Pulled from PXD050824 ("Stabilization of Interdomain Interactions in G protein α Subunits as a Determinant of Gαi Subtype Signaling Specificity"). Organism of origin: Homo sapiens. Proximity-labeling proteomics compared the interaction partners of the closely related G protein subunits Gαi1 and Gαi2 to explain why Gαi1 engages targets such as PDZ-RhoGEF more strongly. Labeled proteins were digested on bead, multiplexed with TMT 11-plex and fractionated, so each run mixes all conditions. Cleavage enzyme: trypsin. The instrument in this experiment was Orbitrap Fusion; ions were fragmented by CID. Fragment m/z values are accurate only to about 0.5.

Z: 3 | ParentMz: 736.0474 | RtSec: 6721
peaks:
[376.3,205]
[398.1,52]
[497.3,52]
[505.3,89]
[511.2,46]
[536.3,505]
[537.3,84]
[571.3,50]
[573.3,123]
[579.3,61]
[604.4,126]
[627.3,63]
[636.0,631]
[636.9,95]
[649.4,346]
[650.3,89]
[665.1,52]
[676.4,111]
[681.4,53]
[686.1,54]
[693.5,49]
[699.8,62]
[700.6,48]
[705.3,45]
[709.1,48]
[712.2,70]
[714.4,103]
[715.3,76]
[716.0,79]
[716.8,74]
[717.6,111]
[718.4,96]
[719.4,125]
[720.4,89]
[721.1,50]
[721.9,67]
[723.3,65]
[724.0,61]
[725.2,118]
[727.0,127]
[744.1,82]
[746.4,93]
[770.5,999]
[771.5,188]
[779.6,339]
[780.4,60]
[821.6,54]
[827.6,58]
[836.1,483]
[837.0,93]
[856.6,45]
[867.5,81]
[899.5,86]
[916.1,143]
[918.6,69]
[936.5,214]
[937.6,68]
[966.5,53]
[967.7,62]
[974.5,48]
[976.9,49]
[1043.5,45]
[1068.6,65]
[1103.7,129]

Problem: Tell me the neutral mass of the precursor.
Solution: The calculation (m/z − 1.00728) × 3 returns 2205.120 Da.

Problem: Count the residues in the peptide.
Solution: It has 15 residues.

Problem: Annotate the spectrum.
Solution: y1 (376.3) | y2 (536.3) | y3 (649.4) | y4 (720.4) | y5 (821.6) | y6 (936.5) | b4 (746.4) | b7 (1043.5) | b8++ (579.3) | b9++ (636.0) | b10++ (693.5) | b11++ (744.1) | b12++ (779.6) | b13++ (836.1) | b14++ (916.1) | y6-H2O (918.6) | b12-H2O++ (770.5) | y2 M+1 (537.3) | y3 M+1 (650.3) | y6 M+1 (937.6)

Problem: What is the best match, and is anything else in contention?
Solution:
* [TMT6plex]-EVQC[Carbamidomethyl]PEANIDTALC[Carbamidomethyl]K[TMT6plex] [high]

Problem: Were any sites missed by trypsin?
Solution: None were missed.

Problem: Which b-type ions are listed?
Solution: b4, b7, b8, b9, b10, b11, b12, b13 and b14.

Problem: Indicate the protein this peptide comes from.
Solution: Protein AHNAK2 (AHNAK2, Q8IVF2), residues 5412 to 5426.

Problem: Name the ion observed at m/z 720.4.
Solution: What appears at m/z 720.4 is y4, namely the last 4 residues (ALCK), charge 1+.